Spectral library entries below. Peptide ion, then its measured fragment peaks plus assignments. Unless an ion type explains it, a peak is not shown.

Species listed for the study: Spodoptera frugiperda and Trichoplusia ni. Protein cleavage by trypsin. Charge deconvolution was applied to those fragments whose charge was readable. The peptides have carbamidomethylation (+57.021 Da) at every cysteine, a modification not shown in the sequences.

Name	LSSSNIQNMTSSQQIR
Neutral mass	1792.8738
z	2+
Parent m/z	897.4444
1192.574[100] <y10>
1064.515[75] <y9>
819.432[53] <y7>
950.472[37] <y8>
718.384[34] <y6>
1175.550[31] <y10-NH3>
1305.658[25] <y11>
175.119[25] <y1>
489.230[18] <b5>
631.353[16] <y5>
270.145[14] <b3-H2O>
472.205[12] <b5-NH3>
183.113[12] <b2-H2O>
1419.703[11] <y12>
201.124[10] <b2>
202.082[10] <internal SN>
1047.489[10] <y9-NH3>
416.262[10] <y3>
1174.562[10] <y10-H2O>
289.114[9] <internal SSN>
288.203[9] <y2>
471.219[8] <b5-H2O>
200.139[8] <internal NI-CO>
602.315[8] <b6>
544.324[7] <y4>
315.167[7] <internal SNI>
175.072[6] <internal SS>
402.198[6] <internal SSNI>
376.146[6] <internal SSSN>
228.134[6] <internal NI>
357.178[6] <b4-H2O>
461.235[5] <a5>
173.129[5] <a2>
271.104[4] <internal SSN-H2O>
574.319[4] <a6>
157.061[4] <internal SS-H2O>
242.150[4] <internal IQ>
243.109[4] <internal QN>
585.291[4] <b6-NH3>
1506.732[4] <y13>
1288.637[3] <y11-NH3>
Match probability: 99%

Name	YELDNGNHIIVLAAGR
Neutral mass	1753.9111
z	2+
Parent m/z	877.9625
699.450[100] <y7>
293.113[61] <b2>
586.367[58] <y6>
949.593[52] <y9>
487.301[48] <y5>
265.118[48] <a2>
1234.702[44] <y12>
812.533[43] <y8>
374.214[41] <y4>
1349.728[39] <y13>
1462.811[38] <y14>
136.076[37] <imm. Y>
1754.922[36] <precursor>
1120.659[33] <y11>
303.177[24] <y3>
943.388[23] <b8>
175.119[21] <y1>
1063.639[17] <y10>
110.072[16] <imm. H>
1056.474[16] <b9>
1217.675[15] <y12-NH3>
232.140[15] <y2>
1445.785[14] <y14-NH3>
1332.704[12] <y13-NH3>
915.391[11] <a8>
1169.558[10] <b10>
926.363[9] <b8-NH3>
1268.627[8] <b11>
158.092[8] <y1-NH3>
1039.448[7] <b9-NH3>
286.151[7] <y3-NH3>
1591.849[6] <y15>
215.114[6] <y2-NH3>
423.172[6] <internal NGNH>
251.150[5] <internal HI>
223.155[4] <internal HI-CO>
357.189[4] <y4-NH3>
1103.633[4] <y11-NH3>
229.117[4] <internal LD>
309.130[4] <internal GNH>
406.198[4] <b3>
Match probability: 99%